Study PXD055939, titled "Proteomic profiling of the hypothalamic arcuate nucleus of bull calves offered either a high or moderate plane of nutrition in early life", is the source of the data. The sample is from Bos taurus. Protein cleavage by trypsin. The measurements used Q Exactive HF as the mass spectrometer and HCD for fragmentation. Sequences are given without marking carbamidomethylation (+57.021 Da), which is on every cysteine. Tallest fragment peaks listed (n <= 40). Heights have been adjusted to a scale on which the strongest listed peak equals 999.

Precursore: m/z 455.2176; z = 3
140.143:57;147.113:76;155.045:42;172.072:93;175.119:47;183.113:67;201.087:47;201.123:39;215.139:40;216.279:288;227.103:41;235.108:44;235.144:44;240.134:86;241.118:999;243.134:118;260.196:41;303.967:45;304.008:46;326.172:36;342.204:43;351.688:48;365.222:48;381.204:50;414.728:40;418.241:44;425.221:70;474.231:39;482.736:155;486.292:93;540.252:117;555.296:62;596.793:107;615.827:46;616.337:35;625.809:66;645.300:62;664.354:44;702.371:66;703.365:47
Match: GNLDDFFHRDK
Conf.: secure, 99%
Competing matches: none found
Modifications: none | Formula: C60H86N18O19 | Precursor error: -0.5 ppm | Matched intensity: 27% | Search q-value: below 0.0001 | Source protein: Fibrinogen alpha chain (FGA, P02672) | Organism: Bos taurus | Order not shown by the fragments: G1-N2, R9-D10
Matched peaks: 147.11 (y1); 155.05 (b2-NH3); 172.07 (b2); 351.69 (y5²⁺); 418.24 (y3); 425.22 (y6²⁺); 474.23 (y7-NH3²⁺); 482.74 (y7²⁺); 540.25 (y8²⁺); 555.30 (y4); 596.79 (y9²⁺); 645.30 (y10-NH3²⁺); 702.37 (y5)